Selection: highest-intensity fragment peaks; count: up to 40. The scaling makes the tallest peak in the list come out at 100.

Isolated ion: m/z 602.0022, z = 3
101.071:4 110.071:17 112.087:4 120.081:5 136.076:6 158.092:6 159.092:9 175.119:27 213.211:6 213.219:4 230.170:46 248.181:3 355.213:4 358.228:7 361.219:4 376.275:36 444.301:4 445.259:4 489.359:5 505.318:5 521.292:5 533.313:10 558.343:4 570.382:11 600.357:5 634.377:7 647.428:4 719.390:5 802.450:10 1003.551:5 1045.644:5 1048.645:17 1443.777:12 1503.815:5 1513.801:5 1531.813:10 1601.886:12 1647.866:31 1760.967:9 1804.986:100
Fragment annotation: 101.071 Q immonium | 112.087 R-NH3 immonium | 158.092 y(1)-NH3 | 159.092 W immonium | 175.119 y(1) | 230.170 intact tag | 361.219 y(3) | 505.318 a(3) | 533.313 b(3) | 719.390 b(4) | 1003.551 b(6) | 1443.777 b(10)
Proposed peptide: (+229.16)-TTTWQRPTLESVR (90%)
Modifications: a TMT 6/10/11-plex tag on the N-terminus
Molecular formula: C76[13C]4H131N22[15N]O24
Calculated monoisotopic mass: 1802.9842 Da
Mass error: +0.3 ppm
Bonds covered: 5 of 12
Source protein: E3 ubiquitin-protein ligase Itchy homolog (ITCH, Q96J02)
Location: 383-395
Species: Homo sapiens
Neutral mass: 1802.985 Da

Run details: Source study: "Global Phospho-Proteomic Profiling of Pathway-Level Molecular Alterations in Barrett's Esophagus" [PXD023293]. The material is from Homo sapiens. Sample details: material: esophageal biopsy; multiplexed: Barrett's esophagus, paired adjacent normal and non-Barrett's control biopsies. Proteins were cut into peptides with trypsin. Spectra were acquired on Q Exactive HF-X. Where isotope peaks gave a fragment's charge, it was converted to its singly charged m/z.